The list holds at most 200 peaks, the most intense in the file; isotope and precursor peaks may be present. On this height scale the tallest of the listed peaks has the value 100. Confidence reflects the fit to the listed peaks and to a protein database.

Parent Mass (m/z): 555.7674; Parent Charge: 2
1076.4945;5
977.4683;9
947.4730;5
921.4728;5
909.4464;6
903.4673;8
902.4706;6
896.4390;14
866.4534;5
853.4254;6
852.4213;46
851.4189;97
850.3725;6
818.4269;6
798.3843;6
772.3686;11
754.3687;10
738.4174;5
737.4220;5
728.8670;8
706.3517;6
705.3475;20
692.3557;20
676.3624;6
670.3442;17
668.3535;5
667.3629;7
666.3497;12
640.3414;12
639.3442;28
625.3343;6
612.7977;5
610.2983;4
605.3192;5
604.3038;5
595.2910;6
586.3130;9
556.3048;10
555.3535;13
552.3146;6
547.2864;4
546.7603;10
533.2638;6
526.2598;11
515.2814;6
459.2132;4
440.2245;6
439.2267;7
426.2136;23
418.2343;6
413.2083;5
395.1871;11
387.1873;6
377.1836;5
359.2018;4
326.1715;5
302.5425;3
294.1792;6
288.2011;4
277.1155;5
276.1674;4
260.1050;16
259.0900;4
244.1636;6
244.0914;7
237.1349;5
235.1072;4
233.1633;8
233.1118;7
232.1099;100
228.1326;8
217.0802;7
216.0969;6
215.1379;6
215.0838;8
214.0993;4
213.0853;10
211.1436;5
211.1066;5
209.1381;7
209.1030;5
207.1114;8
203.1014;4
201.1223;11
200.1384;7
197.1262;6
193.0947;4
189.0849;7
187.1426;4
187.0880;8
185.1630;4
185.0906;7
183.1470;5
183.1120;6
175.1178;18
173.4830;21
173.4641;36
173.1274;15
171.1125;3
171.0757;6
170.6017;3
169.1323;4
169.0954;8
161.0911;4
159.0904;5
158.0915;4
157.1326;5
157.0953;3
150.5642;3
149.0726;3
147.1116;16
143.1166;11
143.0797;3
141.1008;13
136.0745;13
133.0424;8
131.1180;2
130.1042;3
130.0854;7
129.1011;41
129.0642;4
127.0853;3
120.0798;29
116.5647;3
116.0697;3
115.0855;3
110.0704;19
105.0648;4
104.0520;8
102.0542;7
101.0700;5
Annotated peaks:
- a1, 133.0424
- Imm-Y, 136.0745
- y1-NH3, 158.0915
- y1, 175.1178
- a2, 232.1099
- a2+i, 233.1118
- b2, 260.1050
- int. PDI, 326.1715
- y7^2, 426.2136
- y3, 439.2267
- y4, 526.2598
- precursor-H2O^2, 546.7603
- y5, 639.3442
- y6, 754.3687
- y7, 851.4189
- y7+i, 852.4213
- y7+2i, 853.4254
Matches:
  C(cam)VPDISTYR (confidence 99%)
Mods: carbamidomethylation on C1 | Calculated mass: 1109.5175 Da | Mass error: +2.4 ppm | Protein match: Properdin (H4Q32_007345, A0ABQ8MFP8) | Position in protein: 396-404 | Taxon: Labeo rohita | Residues whose order the peaks leave open: C1-V2, T7-Y8

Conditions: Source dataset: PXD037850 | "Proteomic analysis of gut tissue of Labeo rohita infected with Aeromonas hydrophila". Sample organism: Labeo rohita. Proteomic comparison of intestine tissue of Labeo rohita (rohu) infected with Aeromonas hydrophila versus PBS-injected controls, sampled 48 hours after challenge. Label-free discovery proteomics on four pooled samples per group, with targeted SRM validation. Sample details: material: intestine tissue; treatment: vehicle (PBS injection); time: 48 hours post infection. The proteins were cleaved with trypsin. Fragmentation by HCD; spectra measured on Orbitrap Fusion.